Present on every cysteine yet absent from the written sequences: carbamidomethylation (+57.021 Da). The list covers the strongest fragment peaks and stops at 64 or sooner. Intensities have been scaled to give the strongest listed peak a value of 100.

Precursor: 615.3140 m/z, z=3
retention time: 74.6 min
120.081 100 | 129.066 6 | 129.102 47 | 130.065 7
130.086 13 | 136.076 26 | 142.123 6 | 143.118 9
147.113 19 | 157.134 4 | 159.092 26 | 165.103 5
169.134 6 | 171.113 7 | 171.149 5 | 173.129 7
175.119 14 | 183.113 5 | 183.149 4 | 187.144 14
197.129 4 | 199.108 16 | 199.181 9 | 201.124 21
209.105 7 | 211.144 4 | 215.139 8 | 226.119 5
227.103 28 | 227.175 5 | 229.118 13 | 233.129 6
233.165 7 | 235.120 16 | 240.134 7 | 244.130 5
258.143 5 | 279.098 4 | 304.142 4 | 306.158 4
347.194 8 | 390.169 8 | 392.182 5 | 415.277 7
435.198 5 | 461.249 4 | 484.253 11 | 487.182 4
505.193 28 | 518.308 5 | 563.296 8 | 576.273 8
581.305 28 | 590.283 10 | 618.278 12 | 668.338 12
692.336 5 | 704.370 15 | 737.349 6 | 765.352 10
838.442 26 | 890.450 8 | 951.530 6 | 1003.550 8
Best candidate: GAPEYDLFIGLSPHAEK
Probability: 99%
Modified residues: none | Mass error: +2.7 ppm | Intensity explained: 52% | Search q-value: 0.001
Identified fragments: 120.081 (imm. F), 129.066 (b(2)), 129.102 (y(1)-18), 130.086 (y(1)-17), 136.076 (imm. Y), 147.113 (y(1)), 226.119 (b(3)), 258.143 (y(2)-18), 306.158 (internal PHA), 347.194 (y(3)), 390.169 (internal PEY), 392.182 (internal YDL), 435.198 (internal PHAE), 484.253 (y(4)), 505.193 (internal PEYD), 563.296 (y(5)-18), 581.305 (y(5)), 618.278 (internal PEYDL), 668.338 (y(6)), 765.352 (internal PEYDLF), 838.442 (y(8)), 951.530 (y(9))

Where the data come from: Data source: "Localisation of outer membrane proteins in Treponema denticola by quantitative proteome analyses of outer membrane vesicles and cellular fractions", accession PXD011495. The sample was obtained from Treponema denticola ATCC 35405. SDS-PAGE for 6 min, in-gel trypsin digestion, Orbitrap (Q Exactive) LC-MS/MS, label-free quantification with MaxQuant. Sample details: strain: ATCC 35405. The peptides result from digestion with trypsin. Acquired on Q Exactive with HCD.